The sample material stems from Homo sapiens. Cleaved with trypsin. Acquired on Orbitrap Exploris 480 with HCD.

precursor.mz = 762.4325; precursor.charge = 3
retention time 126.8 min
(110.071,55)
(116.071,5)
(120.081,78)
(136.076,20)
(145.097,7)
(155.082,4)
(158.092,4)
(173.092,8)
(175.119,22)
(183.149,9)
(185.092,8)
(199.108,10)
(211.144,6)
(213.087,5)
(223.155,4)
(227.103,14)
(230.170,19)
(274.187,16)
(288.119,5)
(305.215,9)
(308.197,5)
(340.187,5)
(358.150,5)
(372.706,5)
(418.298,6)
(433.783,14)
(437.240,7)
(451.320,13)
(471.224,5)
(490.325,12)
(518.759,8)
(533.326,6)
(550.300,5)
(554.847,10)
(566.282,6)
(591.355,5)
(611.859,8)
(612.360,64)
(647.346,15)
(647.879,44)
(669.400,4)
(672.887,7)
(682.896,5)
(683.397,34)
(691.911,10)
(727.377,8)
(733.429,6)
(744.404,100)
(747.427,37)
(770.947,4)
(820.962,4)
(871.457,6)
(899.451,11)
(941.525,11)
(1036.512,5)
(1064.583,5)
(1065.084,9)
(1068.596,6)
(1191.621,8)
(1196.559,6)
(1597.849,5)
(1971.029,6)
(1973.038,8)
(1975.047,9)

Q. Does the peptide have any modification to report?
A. Reportable modification: yes; a TMTpro tag on the N-terminus and a TMTpro tag on K3.

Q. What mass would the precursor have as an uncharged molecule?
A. Neutral mass = 3 × (m/z − 1.00728) = 2284.276 Da.

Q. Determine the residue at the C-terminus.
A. The residue is arginine (R).

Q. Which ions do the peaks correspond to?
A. 175.119 = y1, 941.525 = y7, 1191.621 = y9, 418.298 = b1, 533.326 = b2, 591.355 = b5²⁺, 672.887 = b6²⁺, 770.947 = b8²⁺, 158.092 = y1-NH3, 120.081 = immonium F, 136.076 = immonium Y, 305.215 = cleaved tag

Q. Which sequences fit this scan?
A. [+304.2071]-LDK[+304.2071]ESYPVFYLFR
Posterior probability: 0.99
Also possible: none

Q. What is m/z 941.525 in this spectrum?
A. The peak at m/z 941.525 belongs to y7, i.e. the last 7 residues (PVFYLFR), charge 1+.